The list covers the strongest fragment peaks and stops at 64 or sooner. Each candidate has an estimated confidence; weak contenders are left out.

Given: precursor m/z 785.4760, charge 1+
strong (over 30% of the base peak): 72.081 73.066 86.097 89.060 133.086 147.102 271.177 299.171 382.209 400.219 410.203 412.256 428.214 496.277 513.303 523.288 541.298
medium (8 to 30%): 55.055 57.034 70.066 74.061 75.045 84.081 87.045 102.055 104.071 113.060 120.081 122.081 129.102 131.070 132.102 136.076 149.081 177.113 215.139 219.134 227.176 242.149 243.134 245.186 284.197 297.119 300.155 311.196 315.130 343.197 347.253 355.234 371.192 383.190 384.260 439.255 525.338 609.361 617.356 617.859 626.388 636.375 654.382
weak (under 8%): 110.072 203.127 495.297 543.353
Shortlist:
  ELQGLLL (fair)
Neutral mass: 784.469 Da
Peaks accounted for:
ion	m/z
y1	132.102
y2	245.186
y5	543.353
b2	243.134
b3	371.192
b4	428.214
b5	541.298
b6	654.382
y2-H2O	227.176
b4-H2O	410.203
b5-H2O	523.288
b6-H2O	636.375
a1	102.055
a2	215.139
a3	343.197
a4	400.219
a5	513.303
a6	626.388
int(GLL)	284.197
int(LQG)	299.171
int(LQGL)	412.256
immonium L/I	86.097

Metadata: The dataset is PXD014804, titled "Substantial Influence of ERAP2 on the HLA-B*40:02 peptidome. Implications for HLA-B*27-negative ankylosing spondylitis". Source species: Homo sapiens. Sample conditions: strain: HMy2.C1R transfected with HLA-B*40:02; material: B lymphoblastoid cells; extract: HLA class I-bound peptides (W6/32 immunoaffinity, acid elution). No protease was added before measurement. Mass spectrometer: Q Exactive. Fragmentation method: HCD.